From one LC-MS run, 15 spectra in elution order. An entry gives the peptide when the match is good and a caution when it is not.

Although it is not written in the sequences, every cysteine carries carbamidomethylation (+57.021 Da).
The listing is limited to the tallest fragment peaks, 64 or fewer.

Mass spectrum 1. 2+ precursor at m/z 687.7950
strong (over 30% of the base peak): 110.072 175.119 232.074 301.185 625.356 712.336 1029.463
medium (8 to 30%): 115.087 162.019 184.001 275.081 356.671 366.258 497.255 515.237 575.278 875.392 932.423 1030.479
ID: ACNPGYHSTPDR (confidence 99%)
Mods: only the fixed ones
Monoisotopic mass: 1373.5782 Da
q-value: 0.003
From protein: Fibrillin-1 (FBN1, P35555)
Protein's organism: Homo sapiens
Peptide ends: one end was not made by the enzyme
Identified fragments: 110.072: immonium H, 175.119: y1, 232.074: b2, 275.081: CN internal, 356.671: y6++, 515.237: y9++, 575.278: y5, 712.336: y6, 875.392: y7, 932.423: y8, 1029.463: y9

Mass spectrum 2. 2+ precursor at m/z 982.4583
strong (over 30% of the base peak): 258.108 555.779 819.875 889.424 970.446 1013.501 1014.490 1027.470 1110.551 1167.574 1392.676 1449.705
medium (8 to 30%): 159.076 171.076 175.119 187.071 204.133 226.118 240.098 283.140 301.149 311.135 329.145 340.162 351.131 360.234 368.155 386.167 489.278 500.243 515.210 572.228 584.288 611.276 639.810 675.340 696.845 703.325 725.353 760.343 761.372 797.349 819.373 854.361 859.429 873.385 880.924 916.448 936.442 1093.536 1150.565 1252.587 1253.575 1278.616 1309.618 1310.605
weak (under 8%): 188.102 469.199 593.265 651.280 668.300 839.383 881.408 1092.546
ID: GEP[+15.9949]GSAGPQGPPGPSGEEGKR (confidence 70%)
Identified fragments: 159.076: a2, 171.076: P[+15.9949]G internal, 175.119: y1, 187.071: b2, 226.118: PQ internal, 240.098: P[+15.9949]GS-H2O internal, 258.108: P[+15.9949]GS internal, 283.140: GPQ internal, 329.145: P[+15.9949]GSA internal, 340.162: GPQG internal, 360.234: y3, 386.167: P[+15.9949]GSAG internal, 489.278: y4, 515.210: b6, 555.779: y11++, 572.228: b7, 584.288: y12++, 639.810: y13-NH3++, 675.340: y6, 696.845: y14++, 725.353: y15++, 797.349: b9, 854.361: b10, 859.429: y8, 889.424: y19++, 916.448: y9, 1013.501: y10, 1092.546: y11-H2O, 1110.551: y11, 1167.574: y12, 1278.616: y13-NH3, 1392.676: y14, 1449.705: y15

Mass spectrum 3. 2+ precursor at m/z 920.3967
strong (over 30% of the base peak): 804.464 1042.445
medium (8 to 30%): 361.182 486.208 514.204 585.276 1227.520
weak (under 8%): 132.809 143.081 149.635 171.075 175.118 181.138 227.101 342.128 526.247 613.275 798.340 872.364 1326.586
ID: GDFGHVGQP[+15.9949]GPP[+15.9949]GEDGER (confidence 35%)
Identified fragments: 143.081: P[+15.9949]G-CO internal, 171.075: P[+15.9949]G internal, 175.118: y1, 361.182: y3, 486.208: a5, 514.204: b5, 585.276: a6, 613.275: b6, 798.340: b8, 872.364: y8, 1042.445: y10, 1227.520: y12, 1326.586: y13

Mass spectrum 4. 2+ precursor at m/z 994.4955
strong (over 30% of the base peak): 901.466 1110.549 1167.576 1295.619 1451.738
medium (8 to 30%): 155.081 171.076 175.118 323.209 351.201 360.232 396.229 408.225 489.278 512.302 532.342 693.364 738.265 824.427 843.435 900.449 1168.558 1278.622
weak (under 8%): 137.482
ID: GEPGPVGVQGPP[+15.9949]GPAGEEGKR (confidence 70%)
Identified fragments: 155.081: PG internal, 171.076: P[+15.9949]G internal, 175.118: y1, 351.201: PGPV internal, 360.232: y3, 408.225: PGPVG internal, 489.278: y4, 693.364: b8, 824.427: y17++, 843.435: y8, 900.449: y9, 901.466: y19++, 1110.549: y11, 1167.576: y12, 1278.622: y13-NH3, 1295.619: y13, 1451.738: y15

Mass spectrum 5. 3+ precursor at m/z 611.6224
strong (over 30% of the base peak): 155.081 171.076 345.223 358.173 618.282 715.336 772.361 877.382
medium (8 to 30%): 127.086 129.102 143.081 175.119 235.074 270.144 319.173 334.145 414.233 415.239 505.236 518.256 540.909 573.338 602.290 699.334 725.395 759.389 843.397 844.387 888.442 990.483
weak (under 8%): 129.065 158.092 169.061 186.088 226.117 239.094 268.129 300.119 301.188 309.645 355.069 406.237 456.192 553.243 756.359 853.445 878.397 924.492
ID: GPP[+15.9949]GPMGPP[+15.9949]GLAGPP[+15.9949]GESGR (confidence 60%)
Identified fragments: 127.086: a2, 129.065: AG internal, 143.081: P[+15.9949]G-CO internal, 155.081: b2, 158.092: y1-NH3, 171.076: P[+15.9949]G internal, 175.119: y1, 226.117: AGP internal, 268.129: b3, 300.119: P[+15.9949]GE internal, 309.645: y6++, 319.173: y3, 358.173: y7++, 456.192: P[+15.9949]GPMG internal, 505.236: y5, 553.243: b6, 618.282: y6, 715.336: y7, 772.361: y8, 843.397: y9, 877.382: b10

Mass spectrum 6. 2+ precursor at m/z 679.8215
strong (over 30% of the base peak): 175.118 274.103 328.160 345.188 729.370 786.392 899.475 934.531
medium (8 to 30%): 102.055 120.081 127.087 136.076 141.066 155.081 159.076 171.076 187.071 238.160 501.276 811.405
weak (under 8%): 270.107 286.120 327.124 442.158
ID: GETGDLGPMGVP[+15.9949]GR (confidence 75%)
Identified fragments: 102.055: immonium E, 127.087: GP-CO internal, 155.081: GP internal, 159.076: a2, 171.076: P[+15.9949]G internal, 175.118: y1, 187.071: b2, 270.107: b3-H2O, 274.103: TGD internal, 286.120: GPM internal, 328.160: y3-NH3, 345.188: y3, 442.158: b5-H2O, 501.276: y5, 729.370: y7, 786.392: y8, 899.475: y9

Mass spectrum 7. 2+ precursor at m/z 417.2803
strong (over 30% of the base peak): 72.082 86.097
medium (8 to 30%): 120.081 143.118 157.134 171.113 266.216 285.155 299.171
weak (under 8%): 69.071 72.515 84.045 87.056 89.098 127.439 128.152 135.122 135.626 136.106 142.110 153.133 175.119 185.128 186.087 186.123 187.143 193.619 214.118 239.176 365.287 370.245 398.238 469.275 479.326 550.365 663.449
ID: VAGAIGIVK[+6.0201] (confidence 90%)
Mods: a heavy SILAC label on K9
Monoisotopic mass: 832.5478 Da
From protein: 5'-3' DNA helicase ZGRF1 (ZGRF1, Q86YA3)
Protein's organism: Homo sapiens
Identified fragments: 72.082: immonium V, 86.097: immonium L/I, 135.122: y1-H2O, 136.106: y1-NH3, 143.118: a2, 153.133: y1, 157.134: AI-CO internal, 171.113: b2, 185.128: AI internal, 299.171: b4, 365.287: y3, 469.275: b6, 663.449: y7

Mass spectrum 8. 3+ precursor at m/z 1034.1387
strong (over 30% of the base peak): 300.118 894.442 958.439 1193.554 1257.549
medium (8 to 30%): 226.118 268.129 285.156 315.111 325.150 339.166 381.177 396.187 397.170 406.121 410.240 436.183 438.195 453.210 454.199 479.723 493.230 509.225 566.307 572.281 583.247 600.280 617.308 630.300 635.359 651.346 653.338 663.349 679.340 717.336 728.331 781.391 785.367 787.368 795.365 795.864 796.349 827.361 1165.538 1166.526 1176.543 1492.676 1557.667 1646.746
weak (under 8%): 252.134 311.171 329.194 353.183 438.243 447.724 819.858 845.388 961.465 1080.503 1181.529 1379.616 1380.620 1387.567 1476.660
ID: GLP[+15.9949]GPP[+15.9949]GAPGPQGFQGPP[+15.9949]GEP[+15.9949]GEP[+15.9949]GASGP[+15.9949]MGPR (confidence 30%)
Identified fragments: 226.118: GAP internal, 252.134: PGP internal, 268.129: P[+15.9949]GP internal, 300.118: P[+15.9949]GE internal, 325.150: GPP[+15.9949]G internal, 329.194: y3, 339.166: PP[+15.9949]GA internal, 381.177: P[+15.9949]GPP[+15.9949] internal, 396.187: QGPP[+15.9949] internal, 397.170: PP[+15.9949]GE internal, 438.195: P[+15.9949]GPP[+15.9949]G internal, 479.723: y10++, 630.300: y6, 651.346: a8, 679.340: b8, 717.336: y7, 827.361: y17++, 845.388: y9, 958.439: y10, 1257.549: y13, 1380.620: y29++

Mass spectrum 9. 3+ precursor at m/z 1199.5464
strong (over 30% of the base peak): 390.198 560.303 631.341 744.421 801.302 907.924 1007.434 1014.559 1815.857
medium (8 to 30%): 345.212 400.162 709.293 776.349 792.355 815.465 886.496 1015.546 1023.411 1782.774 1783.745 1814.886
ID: GSEGSPGHP[+15.9949]GQP[+15.9949]GPP[+15.9949]GPP[+15.9949]GAP[+15.9949]GPCCGGVGAAAIAGIGGEK (confidence 25%)
Identified fragments: 390.198: y4, 560.303: y6, 631.341: y7, 709.293: b8, 744.421: y8, 815.465: y9, 886.496: y10, 907.924: y20++, 1007.434: b11, 1014.559: y12, 1782.774: b20, 1814.886: y20

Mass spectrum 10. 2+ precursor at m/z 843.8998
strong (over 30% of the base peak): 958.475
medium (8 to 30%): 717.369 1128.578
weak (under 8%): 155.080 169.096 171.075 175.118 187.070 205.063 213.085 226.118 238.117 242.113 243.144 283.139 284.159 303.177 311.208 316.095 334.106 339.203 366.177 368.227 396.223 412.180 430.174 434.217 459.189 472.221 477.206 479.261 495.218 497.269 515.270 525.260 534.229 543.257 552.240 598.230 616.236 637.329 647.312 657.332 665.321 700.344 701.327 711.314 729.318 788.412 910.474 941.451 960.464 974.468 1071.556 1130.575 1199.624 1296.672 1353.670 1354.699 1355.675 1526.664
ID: GEM[+15.9949]GPAGIP[+15.9949]GAP[+15.9949]GLMGAR (confidence 70%)
Identified fragments: 155.080: GP internal, 169.096: PA internal, 171.075: P[+15.9949]G internal, 175.118: y1, 187.070: b2, 205.063: M[+15.9949]G internal, 226.118: GPA internal, 242.113: P[+15.9949]GA internal, 283.139: GPAG internal, 284.159: GIP[+15.9949] internal, 303.177: y3, 316.095: b3-H2O, 334.106: b3, 339.203: PAGI internal, 412.180: P[+15.9949]GAP[+15.9949]G internal, 434.217: y4, 472.221: P[+15.9949]GLMG internal, 495.218: b6-CH4SO, 543.257: P[+15.9949]GLMGA internal, 552.240: b7-CH4SO, 598.230: b7-H2O, 616.236: b7, 665.321: b8-CH4SO, 700.344: y7-NH3, 701.327: a8, 711.314: b8-H2O, 717.369: y7, 729.318: b8, 788.412: y8, 941.451: y10-NH3, 958.475: y10, 1071.556: y11, 1128.578: y12, 1199.624: y13, 1296.672: y14, 1353.670: y15

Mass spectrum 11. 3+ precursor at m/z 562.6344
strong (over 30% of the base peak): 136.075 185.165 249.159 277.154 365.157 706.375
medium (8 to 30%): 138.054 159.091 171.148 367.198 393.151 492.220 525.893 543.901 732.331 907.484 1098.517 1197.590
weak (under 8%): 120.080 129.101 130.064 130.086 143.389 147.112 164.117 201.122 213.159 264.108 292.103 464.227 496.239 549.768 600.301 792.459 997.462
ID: YLIVVTD[-18.0106]GHPLEGYK (confidence 80%)
Identified fragments: 129.101: y1-H2O, 130.086: y1-NH3, 136.075: immonium Y, 147.112: y1, 185.165: IV-CO internal, 201.122: VT internal, 213.159: IV internal, 249.159: a2, 277.154: b2, 292.103: D[-18.0106]GH internal, 367.198: y3, 393.151: TD[-18.0106]GH internal, 496.239: y4, 549.768: y10++, 706.375: y6, 997.462: y9, 1098.517: y10, 1197.590: y11

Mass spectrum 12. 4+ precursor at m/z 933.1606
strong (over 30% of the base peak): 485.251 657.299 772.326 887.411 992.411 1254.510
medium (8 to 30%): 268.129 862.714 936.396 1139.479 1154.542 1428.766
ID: GPQGHQGPAGPP[+15.9949]GP[+15.9949]P[+15.9949]GP[+15.9949]PGPPGVSGGGYDFGYDGDFYR (confidence 5%) or GPQGHQGPAGP[+15.9949]PGPP[+15.9949]GP[+15.9949]P[+15.9949]GPPGVSGGGYDFGYDGDFYR (confidence 5%) or GPQGHQGPAGP[+15.9949]PGP[+15.9949]P[+15.9949]GPP[+15.9949]GPPGVSGGGYDFGYDGDFYR (confidence 5%) or GPQGHQGPAGP[+15.9949]PGPP[+15.9949]GP[+15.9949]PGPP[+15.9949]GVSGGGYDFGYDGDFYR (confidence 5%)
Identified fragments for the first candidate: 268.129: GPP[+15.9949] internal, 485.251: y3, 657.299: y5, 772.326: y6, 887.411: b10, 992.411: y8, 1139.479: y9, 1154.542: b13, 1254.510: y10

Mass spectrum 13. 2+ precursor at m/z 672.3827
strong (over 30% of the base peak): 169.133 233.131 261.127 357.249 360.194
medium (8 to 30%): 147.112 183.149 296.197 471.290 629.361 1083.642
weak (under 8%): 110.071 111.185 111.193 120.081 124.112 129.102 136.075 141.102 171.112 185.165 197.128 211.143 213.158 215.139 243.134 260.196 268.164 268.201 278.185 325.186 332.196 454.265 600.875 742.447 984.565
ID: M[+15.9949]IVIELGTNPLK (confidence 99%)
Mods: oxidation on M1
Monoisotopic mass: 1342.7530 Da
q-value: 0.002
From protein: Decorin (DCN, P07585)
Protein's organism: Homo sapiens
Peptide ends: one end was not made by the enzyme
Identified fragments: 129.102: y1-H2O, 147.112: y1, 171.112: LG internal, 183.149: PL-CO internal, 185.165: IV-CO internal, 197.128: b2-CH4SO, 211.143: PL internal, 213.158: IV internal, 215.139: IE-CO internal, 233.131: a2, 243.134: IE internal, 260.196: y2, 261.127: b2, 296.197: b3-CH4SO, 325.186: NPL internal, 332.196: a3, 357.249: y3, 360.194: b3, 454.265: y4-NH3, 471.290: y4, 629.361: y6, 742.447: y7, 984.565: y9, 1083.642: y10

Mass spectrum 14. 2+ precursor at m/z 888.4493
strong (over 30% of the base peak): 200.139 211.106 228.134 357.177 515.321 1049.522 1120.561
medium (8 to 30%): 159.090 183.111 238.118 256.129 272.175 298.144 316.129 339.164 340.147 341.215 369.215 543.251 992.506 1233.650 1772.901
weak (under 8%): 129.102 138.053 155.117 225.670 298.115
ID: NLEWIAGGTW[+31.9898]TPSALK (confidence 35%)
Identified fragments: 129.102: y1-H2O, 159.090: immonium W, 200.139: a2, 211.106: b2-NH3, 228.134: b2, 238.118: PSA-H2O internal, 256.129: PSA internal, 316.129: EW internal, 339.164: b3-H2O, 340.147: b3-NH3, 357.177: b3, 369.215: PSAL internal, 515.321: y5, 543.251: b4, 992.506: y9, 1049.522: y10, 1120.561: y11, 1233.650: y12

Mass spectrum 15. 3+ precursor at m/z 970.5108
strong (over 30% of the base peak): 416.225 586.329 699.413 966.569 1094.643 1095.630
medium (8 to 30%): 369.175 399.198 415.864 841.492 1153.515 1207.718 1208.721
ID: GPSGEAGTAGPP[+15.9949]GTPGPQGLLGAPGILGLPGSR (confidence 30%)
Identified fragments: 369.175: PP[+15.9949]GT internal, 399.198: y4-NH3, 416.225: y4, 586.329: y6, 699.413: y7, 966.569: y10, 1094.643: y12, 1153.515: b14, 1207.718: y13, 1208.721: y13 iso1

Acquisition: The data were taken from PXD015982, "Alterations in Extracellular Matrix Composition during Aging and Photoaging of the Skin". The specimen is from Homo sapiens. Cryo-milled skin was extracted step-wise into a cellular fraction (NaCl/CHAPS), a soluble ECM fraction (chaotrope) and an insoluble ECM fraction (CNBr digest). Each fraction was digested by FASP with trypsin and analysed by nanoLC C18 120-min gradient on an LTQ Orbitrap Velos with top-20 CID. Sample conditions: material: skin, hip. The proteins underwent trypsin digestion. The instrument used was LTQ Orbitrap Velos.